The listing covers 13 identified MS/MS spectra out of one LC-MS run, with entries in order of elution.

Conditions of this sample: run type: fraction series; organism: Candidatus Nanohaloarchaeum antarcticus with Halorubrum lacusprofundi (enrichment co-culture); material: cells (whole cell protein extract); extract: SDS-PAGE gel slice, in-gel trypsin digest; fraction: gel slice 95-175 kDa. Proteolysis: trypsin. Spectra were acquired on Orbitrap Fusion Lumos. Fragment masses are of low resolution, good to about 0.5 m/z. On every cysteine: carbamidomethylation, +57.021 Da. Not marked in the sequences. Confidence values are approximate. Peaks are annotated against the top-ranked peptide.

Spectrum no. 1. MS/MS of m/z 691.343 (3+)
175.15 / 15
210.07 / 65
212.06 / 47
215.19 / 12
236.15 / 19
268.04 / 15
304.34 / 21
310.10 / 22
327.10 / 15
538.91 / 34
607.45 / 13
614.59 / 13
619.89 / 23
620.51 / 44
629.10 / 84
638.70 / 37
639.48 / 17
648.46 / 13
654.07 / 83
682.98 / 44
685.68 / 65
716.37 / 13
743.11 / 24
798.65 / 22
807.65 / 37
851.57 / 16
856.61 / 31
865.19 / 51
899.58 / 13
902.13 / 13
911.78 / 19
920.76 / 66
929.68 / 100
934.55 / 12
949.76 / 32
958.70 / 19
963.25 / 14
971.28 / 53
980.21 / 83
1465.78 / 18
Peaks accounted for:
175.15	y1
215.19	b2
304.34	y4²⁺
538.91	y12³⁺
607.45	y4
619.89	y9-H2O²⁺ or y14³⁺
629.10	y9²⁺
654.07	y15³⁺
685.68	prec-H2O³⁺
743.11	y11²⁺
807.65	y12²⁺
865.19	y13²⁺
929.68	y14²⁺
949.76	b15²⁺
980.21	y15²⁺
1465.78	b12
First choice: LTEDELDIRHQDFERR
Chance of being right: 99%
Molecular formula: C87H138N28O31
Share of listed intensity explained: 52%
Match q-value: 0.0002
Precursor neutral mass: 2071.007 Da

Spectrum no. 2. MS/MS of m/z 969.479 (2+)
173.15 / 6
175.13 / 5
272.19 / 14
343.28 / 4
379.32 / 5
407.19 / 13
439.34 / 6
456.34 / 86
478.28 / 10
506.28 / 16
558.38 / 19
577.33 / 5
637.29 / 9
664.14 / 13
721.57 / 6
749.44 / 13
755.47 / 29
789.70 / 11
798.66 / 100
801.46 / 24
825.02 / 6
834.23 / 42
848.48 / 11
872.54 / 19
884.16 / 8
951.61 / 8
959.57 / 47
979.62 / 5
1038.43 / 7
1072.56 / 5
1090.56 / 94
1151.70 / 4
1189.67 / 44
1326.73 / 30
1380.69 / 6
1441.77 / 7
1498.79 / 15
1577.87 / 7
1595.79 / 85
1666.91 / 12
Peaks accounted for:
173.15	b2
175.13	y1
272.19	b3
343.28	b4
558.38	y6
664.14	y14²⁺
749.44	b8
789.70	y17-H2O²⁺
798.66	y17²⁺
801.46	y9
825.02	y18-H2O²⁺
834.23	y18²⁺
848.48	b9
872.54	y10
951.61	a10
959.57	y11
979.62	b10
1072.56	y12-H2O
1090.56	y12
1189.67	y13
1326.73	y14
1380.69	b15
1441.77	y15
1498.79	y16
1577.87	y17-H2O
1595.79	y17
1666.91	y18
First choice: TAVAPGDHVMSAGADIAAGAR
Chance of being right: 99%
Molecular formula: C80H132N26O28S
Share of listed intensity explained: 76%
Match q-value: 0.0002
Precursor neutral mass: 1936.943 Da

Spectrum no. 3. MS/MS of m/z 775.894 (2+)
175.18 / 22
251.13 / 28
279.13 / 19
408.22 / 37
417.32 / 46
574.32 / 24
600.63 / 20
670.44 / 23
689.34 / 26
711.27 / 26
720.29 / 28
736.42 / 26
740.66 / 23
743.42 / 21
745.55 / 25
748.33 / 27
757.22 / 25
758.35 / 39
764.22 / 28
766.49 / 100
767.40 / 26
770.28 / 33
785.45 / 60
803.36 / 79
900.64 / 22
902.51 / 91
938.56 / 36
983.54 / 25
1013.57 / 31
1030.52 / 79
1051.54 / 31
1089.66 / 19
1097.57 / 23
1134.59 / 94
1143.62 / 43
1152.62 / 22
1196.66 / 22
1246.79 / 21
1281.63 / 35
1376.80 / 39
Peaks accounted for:
175.18	y1
417.32	y3
670.44	b6
748.33	y6-H2O
766.49	y6
767.40	y6+i
785.45	b7
938.56	y8
1051.54	y9
1134.59	b10
1152.62	y10
1281.63	y11
1376.80	b12
First choice: LRETLGDAYDLER
Chance of being right: 99%
Molecular formula: C66H107N19O24
Share of listed intensity explained: 39%
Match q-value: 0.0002
Precursor neutral mass: 1549.773 Da

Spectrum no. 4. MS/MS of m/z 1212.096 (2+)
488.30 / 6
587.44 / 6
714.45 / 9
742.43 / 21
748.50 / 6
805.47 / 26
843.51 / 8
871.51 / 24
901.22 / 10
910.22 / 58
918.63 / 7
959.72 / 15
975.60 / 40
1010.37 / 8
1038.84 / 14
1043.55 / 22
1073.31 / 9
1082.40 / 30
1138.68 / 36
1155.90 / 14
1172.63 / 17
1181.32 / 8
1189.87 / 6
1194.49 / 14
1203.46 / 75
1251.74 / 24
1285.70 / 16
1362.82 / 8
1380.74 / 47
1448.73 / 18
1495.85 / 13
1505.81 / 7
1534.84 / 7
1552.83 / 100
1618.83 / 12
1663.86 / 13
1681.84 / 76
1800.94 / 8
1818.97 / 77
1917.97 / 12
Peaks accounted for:
488.30	b5-H2O
587.44	b6-H2O
714.45	a7
742.43	b7
748.50	y6
805.47	y7
843.51	a8
871.51	b8
901.22	y16-H2O²⁺
910.22	y16²⁺
918.63	y8
959.72	y17²⁺
975.60	y9
1038.84	y19²⁺
1043.55	b10
1073.31	y20-H2O²⁺
1082.40	y20²⁺
1138.68	y10
1155.90	y21²⁺
1172.63	b11
1203.46	prec-H2O²⁺
1251.74	y11
1285.70	b12
1362.82	y12-H2O
1380.74	y12
1448.73	b13
1495.85	y13
1505.81	b14
1534.84	y14-H2O
1552.83	y14
1618.83	b15
1663.86	y15-H2O
1681.84	y15
1800.94	y16-H2O
1818.97	y16
1917.97	y17
First choice: LFSGTVHEGDELYGIGSQKTER
Chance of being right: 99%
Molecular formula: C105H163N29O37
Share of listed intensity explained: 96%
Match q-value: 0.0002
Precursor neutral mass: 2422.177 Da

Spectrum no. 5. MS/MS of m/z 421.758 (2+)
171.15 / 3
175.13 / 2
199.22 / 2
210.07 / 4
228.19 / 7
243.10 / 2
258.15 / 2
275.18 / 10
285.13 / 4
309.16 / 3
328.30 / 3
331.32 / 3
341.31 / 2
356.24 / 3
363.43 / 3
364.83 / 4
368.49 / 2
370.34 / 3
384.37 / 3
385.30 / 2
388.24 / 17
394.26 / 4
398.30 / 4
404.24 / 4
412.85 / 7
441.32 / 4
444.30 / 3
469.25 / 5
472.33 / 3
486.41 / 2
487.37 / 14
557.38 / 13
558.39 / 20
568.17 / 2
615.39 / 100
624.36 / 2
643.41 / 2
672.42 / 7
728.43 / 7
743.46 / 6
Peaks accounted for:
210.07	b3-H2O
228.19	b3
258.15	y3-NH3
275.18	y3
285.13	b4
356.24	b5
370.34	y4-H2O
388.24	y4
487.37	y5
558.39	y6
615.39	y7
728.43	y8
First choice: GGLGAVLGAK
Chance of being right: 99%
Molecular formula: C37H67N11O11
Share of listed intensity explained: 65%
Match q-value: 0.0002
Precursor neutral mass: 841.501 Da

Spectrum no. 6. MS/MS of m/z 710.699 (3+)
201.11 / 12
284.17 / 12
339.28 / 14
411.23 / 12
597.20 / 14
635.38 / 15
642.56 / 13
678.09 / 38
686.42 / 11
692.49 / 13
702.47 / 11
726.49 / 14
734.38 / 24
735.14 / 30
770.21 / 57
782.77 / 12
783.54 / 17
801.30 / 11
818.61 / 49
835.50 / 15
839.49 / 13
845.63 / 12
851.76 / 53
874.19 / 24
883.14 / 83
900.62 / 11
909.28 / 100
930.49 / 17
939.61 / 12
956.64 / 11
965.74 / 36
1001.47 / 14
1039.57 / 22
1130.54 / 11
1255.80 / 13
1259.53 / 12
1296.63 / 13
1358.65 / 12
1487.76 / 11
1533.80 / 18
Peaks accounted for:
201.11	b2
284.17	y2
411.23	b4-H2O
597.20	y5
635.38	a6
642.56	y11²⁺
678.09	y12²⁺
734.38	y13²⁺
770.21	y14²⁺
783.54	y7
851.76	y15²⁺
909.28	y16²⁺
956.64	y17-H2O²⁺
965.74	y17²⁺
1001.47	y18²⁺
1533.80	b14
First choice: EAIDYALANDRDSVTLVHK
Chance of being right: 99%
Molecular formula: C92H148N26O32
Share of listed intensity explained: 50%
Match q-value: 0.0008
Precursor neutral mass: 2129.075 Da

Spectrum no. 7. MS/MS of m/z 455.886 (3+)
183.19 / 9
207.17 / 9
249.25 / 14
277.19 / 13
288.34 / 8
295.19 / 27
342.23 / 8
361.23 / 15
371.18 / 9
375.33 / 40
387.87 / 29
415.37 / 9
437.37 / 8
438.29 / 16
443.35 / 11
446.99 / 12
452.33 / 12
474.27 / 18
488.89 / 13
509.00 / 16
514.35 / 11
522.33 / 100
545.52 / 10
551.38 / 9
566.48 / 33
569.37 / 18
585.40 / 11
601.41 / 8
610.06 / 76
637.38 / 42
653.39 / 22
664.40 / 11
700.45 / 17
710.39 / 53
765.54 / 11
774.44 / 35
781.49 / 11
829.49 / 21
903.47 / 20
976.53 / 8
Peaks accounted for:
207.17	a2
361.23	y3
387.87	y6²⁺
443.35	y7-H2O²⁺
446.99	b7²⁺
452.33	y7²⁺
474.27	y4
509.00	y8²⁺
566.48	y9²⁺
610.06	y10²⁺
637.38	y5
774.44	y6
903.47	y7
First choice: FSDLEHYLGER
Chance of being right: 99%
Molecular formula: C61H88N16O20
Share of listed intensity explained: 40%
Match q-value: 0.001
Precursor neutral mass: 1364.636 Da

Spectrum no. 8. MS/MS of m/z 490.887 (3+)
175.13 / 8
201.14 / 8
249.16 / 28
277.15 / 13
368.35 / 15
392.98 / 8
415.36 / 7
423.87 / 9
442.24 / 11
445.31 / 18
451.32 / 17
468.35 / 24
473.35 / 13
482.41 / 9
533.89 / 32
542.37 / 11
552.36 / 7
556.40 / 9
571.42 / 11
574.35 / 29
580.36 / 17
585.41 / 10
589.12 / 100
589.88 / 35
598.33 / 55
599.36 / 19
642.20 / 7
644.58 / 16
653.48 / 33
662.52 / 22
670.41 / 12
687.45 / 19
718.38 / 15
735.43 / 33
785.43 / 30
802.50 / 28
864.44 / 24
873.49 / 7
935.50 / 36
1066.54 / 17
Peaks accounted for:
175.13	y1
249.16	a2
277.15	b2
368.35	y5²⁺
423.87	y6-H2O²⁺
442.24	y10³⁺
451.32	y3
468.35	y7²⁺
533.89	y8²⁺
580.36	y4-H2O
598.33	y4
599.36	y4+i
653.48	y10-H2O²⁺
662.52	y10²⁺
718.38	b6-H2O or y5-NH3
735.43	y5
864.44	y6
873.49	b7
935.50	y7
1066.54	y8
First choice: FEQMAEHFFER
Chance of being right: 99%
Molecular formula: C67H91N17O19S
Share of listed intensity explained: 53%
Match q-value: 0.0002
Precursor neutral mass: 1469.639 Da

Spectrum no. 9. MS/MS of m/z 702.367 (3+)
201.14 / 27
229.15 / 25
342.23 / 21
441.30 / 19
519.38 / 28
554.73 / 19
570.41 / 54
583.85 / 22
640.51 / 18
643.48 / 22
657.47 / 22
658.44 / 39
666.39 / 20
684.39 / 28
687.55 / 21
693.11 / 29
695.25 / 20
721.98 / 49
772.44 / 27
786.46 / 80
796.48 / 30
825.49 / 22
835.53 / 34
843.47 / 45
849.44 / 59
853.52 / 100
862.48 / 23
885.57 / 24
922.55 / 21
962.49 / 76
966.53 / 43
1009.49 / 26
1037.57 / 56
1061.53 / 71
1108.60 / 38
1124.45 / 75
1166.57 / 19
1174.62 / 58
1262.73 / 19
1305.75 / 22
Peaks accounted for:
201.14	b2
229.15	y2-NH3
519.38	y10²⁺
570.41	b11²⁺
658.44	b6
772.44	b7
796.48	y7
825.49	b8-H2O
835.53	y8-H2O
843.47	b8
853.52	y8
922.55	b9-H2O
966.53	y9
1009.49	y19²⁺
1037.57	y10
1262.73	y12
First choice: SIIQTDNAPQAIGTYSQAVK
Chance of being right: 99%
Molecular formula: C91H149N25O32
Share of listed intensity explained: 41%
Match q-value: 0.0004
Precursor neutral mass: 2104.079 Da

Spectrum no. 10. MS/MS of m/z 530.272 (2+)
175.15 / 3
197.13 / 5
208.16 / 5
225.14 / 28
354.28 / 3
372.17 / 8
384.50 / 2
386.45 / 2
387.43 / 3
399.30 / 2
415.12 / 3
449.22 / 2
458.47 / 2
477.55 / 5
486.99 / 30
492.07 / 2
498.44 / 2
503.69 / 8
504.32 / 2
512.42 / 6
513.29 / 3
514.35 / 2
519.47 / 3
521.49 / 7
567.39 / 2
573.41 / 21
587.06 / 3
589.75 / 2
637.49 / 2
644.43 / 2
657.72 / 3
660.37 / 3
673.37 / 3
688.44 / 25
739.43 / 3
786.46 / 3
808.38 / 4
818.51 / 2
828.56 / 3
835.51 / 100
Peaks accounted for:
175.15	y1
197.13	a2
225.14	b2
354.28	b3-H2O
372.17	b3
387.43	y3
486.99	y7²⁺
573.41	y4
673.37	b5
688.44	y5
786.46	b6
818.51	y6-NH3
835.51	y6
First choice: SHFDWLVR
Chance of being right: 99%
Molecular formula: C50H70N14O12
Share of listed intensity explained: 73%
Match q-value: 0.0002
Precursor neutral mass: 1058.529 Da

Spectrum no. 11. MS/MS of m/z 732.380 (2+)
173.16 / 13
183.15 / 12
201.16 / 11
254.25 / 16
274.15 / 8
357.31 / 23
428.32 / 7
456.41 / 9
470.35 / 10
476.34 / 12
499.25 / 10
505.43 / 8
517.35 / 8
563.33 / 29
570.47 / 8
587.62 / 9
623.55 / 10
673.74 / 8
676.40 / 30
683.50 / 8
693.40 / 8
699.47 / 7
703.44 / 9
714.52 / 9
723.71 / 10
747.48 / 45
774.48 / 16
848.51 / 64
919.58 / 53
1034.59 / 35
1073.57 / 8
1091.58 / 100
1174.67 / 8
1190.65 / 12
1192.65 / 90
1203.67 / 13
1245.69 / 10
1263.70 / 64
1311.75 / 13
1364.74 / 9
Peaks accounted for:
173.16	a2
183.15	b2-H2O
201.16	b2
254.25	b3-H2O
476.34	y4
517.35	a6
563.33	y5
623.55	y13-H2O²⁺
676.40	y6
699.47	b8-H2O
723.71	prec-H2O²⁺
747.48	y7
848.51	y8
919.58	y9
1034.59	y10
1073.57	y11-H2O
1091.58	y11
1174.67	y12-H2O
1192.65	y12
1245.69	y13-H2O
1263.70	y13
1364.74	y14
First choice: VTATGDATALSGIMR
Chance of being right: 99%
Molecular formula: C60H106N18O22S
Share of listed intensity explained: 77%
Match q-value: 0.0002
Precursor neutral mass: 1462.745 Da

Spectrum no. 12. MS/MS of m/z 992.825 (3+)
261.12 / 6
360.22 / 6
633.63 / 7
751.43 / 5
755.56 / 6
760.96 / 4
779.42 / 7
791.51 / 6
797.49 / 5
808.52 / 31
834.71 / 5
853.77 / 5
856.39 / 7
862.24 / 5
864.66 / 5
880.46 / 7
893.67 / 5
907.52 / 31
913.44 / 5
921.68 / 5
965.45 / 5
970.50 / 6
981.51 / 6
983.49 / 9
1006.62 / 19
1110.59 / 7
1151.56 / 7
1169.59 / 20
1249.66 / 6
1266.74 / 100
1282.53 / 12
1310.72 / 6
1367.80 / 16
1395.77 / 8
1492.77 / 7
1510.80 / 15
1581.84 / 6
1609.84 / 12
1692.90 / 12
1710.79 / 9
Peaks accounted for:
751.43	y6
808.52	y7
907.52	y8
965.45	b9-H2O
983.49	b9
1006.62	y9
1151.56	b11-H2O
1169.59	b11 or y10
1249.66	y11-NH3
1266.74	y11
1282.53	b12
1367.80	y12
1395.77	b13
1492.77	b14-H2O
1510.80	b14
1581.84	y14
1609.84	b15
1692.90	b16-H2O
1710.79	b16
First choice: EAAEETTNHGELLDVTPYVVGNSVYLR
Chance of being right: 90%
Molecular formula: C130H202N34O46
Share of listed intensity explained: 74%
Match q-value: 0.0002
Precursor neutral mass: 2975.453 Da

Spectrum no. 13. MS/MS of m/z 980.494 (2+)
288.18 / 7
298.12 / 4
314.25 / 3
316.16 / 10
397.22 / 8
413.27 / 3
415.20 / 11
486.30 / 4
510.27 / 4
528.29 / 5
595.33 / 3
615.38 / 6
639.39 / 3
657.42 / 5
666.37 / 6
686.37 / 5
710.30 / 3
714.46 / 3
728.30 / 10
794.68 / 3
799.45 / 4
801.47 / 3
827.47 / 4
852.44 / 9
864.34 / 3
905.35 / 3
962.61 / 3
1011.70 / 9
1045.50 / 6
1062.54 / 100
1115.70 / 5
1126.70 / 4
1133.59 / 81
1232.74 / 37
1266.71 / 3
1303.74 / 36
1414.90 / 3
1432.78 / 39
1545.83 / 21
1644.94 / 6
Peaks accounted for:
288.18	a2
298.12	b2-H2O
316.16	b2
397.22	b3-H2O
415.20	b3
510.27	b4-H2O
528.29	b4
595.33	y4
639.39	b5-H2O
657.42	b5
666.37	y5
710.30	b6-H2O
728.30	b6
799.45	a7
827.47	b7
852.44	y7
1045.50	y9-NH3
1062.54	y9
1115.70	y10-H2O
1133.59	y10
1232.74	y11
1266.71	a12
1303.74	y12
1432.78	y13
1545.83	y14
1644.94	y15
First choice: EWVIEAVAPLGEAYQER
Chance of being right: 99%
Molecular formula: C89H134N22O28
Share of listed intensity explained: 88%
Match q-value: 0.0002
Precursor neutral mass: 1958.973 Da